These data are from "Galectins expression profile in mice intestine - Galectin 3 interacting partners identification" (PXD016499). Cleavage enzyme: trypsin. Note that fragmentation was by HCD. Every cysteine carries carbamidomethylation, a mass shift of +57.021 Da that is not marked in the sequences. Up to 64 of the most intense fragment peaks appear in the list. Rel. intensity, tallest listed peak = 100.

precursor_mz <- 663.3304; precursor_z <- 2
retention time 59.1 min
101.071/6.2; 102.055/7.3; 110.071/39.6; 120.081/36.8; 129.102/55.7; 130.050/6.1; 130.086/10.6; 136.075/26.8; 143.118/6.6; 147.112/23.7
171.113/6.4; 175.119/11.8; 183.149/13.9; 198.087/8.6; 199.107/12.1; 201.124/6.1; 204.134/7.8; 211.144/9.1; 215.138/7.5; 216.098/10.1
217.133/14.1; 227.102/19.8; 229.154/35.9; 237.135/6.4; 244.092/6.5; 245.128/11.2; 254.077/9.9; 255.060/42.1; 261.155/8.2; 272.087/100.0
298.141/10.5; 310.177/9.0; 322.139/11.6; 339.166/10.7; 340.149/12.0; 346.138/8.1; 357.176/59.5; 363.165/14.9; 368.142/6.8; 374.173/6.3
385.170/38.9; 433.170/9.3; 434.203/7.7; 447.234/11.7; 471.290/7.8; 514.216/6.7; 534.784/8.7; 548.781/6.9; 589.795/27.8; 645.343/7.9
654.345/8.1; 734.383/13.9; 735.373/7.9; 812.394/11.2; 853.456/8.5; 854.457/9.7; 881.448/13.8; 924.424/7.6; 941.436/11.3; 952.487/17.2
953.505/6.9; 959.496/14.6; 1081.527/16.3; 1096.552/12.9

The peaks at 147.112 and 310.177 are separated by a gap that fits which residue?
gap=163.065; residue=tyrosine (Y); residue mass=163.063

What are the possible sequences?
FPEAFSSIHYK, probability 0.99

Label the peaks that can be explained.
ion	m/z
y1-H2O+	129.102
immonium H	110.071
immonium F	120.081
y10++	589.795
immonium Y	136.075
y1+	147.112
y8+	952.487
y9+	1081.527
a2+	217.133
y6+	734.383
y7+	881.448
y3+	447.234
internal FSS	322.139
b2+	245.128
y1-NH3+	130.086
internal PEA	298.141
y2+	310.177
immonium E	102.055
b3+	374.173

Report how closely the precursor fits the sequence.
That is an error of +0.8 ppm, since the calculated m/z is 663.3299.

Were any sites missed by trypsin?
No missed cleavages.

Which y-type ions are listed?
y1, y2, y3, y6, y7, y8, y9 and y10.